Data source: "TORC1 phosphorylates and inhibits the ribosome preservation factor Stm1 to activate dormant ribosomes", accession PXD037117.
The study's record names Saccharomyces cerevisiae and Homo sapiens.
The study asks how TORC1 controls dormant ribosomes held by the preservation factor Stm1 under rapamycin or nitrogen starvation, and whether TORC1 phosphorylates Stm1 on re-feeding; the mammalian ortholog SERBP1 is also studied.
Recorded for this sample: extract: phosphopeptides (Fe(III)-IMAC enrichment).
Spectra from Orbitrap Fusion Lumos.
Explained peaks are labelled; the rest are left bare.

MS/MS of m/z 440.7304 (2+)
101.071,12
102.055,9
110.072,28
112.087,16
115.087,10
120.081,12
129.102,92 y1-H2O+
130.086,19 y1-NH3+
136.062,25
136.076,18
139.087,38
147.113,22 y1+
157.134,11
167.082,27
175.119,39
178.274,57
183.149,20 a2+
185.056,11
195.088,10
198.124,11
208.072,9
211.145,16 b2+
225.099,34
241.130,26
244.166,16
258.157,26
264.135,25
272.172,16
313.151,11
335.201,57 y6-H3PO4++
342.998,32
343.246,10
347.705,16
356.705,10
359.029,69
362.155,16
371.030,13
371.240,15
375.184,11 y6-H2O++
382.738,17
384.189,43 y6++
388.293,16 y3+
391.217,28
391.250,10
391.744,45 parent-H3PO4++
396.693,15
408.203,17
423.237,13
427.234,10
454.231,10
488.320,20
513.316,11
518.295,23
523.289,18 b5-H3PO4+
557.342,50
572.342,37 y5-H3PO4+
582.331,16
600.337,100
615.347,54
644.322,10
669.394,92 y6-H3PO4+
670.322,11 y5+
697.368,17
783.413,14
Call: LPS(+79.97)DKLK (confidence 99%)
Modified residues: phosphorylation on S3
Chemical formula: C36H66N9O14P
Calculated monoisotopic mass: 879.4467 Da
Error: -0.5 ppm
Neutral mass: 879.446 Da
Residues the ladder does not order: S3-D4, K5-L6